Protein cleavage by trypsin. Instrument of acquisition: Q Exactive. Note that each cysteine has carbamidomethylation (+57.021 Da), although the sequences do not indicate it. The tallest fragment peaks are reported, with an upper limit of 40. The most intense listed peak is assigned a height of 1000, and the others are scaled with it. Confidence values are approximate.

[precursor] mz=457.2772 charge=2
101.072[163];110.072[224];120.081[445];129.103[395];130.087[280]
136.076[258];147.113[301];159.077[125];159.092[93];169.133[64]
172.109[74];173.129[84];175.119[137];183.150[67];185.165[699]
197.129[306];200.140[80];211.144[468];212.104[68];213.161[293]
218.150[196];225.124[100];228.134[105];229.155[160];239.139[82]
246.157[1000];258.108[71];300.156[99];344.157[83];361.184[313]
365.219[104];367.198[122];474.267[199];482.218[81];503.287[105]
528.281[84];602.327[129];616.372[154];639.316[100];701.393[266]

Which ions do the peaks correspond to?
{"175.119": "y1 +R", "361.184": "y3 +EG", "474.267": "y4 +L", "602.327": "y6 +GA", "701.393": "y7 +V", "213.161": "b2 +LV", "344.157": "y3-NH3", "528.281": "y5-NH3", "185.165": "a2", "228.134": "internal-VGA", "300.156": "internal-LEG"}

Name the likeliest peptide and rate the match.
* LVVGALEGR	near certain, 99%

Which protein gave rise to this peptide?
Sin3 binding protein (NCU00083, Q7RX67), residues 140 to 148.

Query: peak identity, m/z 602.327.
The ion observed at m/z 602.327 is y6. It represents the last 6 residues (GALEGR), charge 1+.

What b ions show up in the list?
b2.